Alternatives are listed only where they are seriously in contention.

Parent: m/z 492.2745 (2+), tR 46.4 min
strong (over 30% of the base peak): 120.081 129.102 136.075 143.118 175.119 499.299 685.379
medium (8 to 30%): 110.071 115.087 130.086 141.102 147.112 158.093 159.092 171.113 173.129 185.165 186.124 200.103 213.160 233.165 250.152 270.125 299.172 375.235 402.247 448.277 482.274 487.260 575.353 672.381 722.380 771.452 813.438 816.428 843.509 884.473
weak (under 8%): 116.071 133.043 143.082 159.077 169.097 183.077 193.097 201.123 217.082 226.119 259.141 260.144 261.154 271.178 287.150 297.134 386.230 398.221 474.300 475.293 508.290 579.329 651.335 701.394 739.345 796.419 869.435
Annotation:
mz,ion
141.102,internal PA-28
143.118,a2
158.093,y1-17
159.092,imm(W)
169.097,internal PA
171.113,b2
175.119,y1
200.103,internal AQ
226.119,internal PAG
250.152,y5^2
271.178,a3
299.172,b3
402.247,y4
482.274,y5-17
499.299,y5
685.379,y6
813.438,y7
884.473,y8
Candidates, best first: {"VAQWPAGVR": "99%"}
Modified residues: none | Chemical formula: C45H70N14O11 | Theoretical neutral mass: 982.5348 Da | Error: -0.4 ppm | Intensity explained: 44% | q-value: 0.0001 | From protein: DUF1853 family protein (Rmet_1398, Q1LNJ5) | Position in protein: 62-70 | Residues whose order the peaks leave open: A6-V8

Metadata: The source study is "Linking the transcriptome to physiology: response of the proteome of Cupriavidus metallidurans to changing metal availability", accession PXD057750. The sample originates from Cupriavidus metallidurans CH34. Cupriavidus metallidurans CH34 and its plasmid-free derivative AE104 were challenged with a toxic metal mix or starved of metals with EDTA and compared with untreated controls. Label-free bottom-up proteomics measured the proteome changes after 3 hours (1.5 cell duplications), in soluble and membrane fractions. Sample conditions: medium: Tris-buffered mineral salt medium with sodium gluconate. enzyme=trypsin. Spectra from Orbitrap Exploris 480, fragmentation method HCD.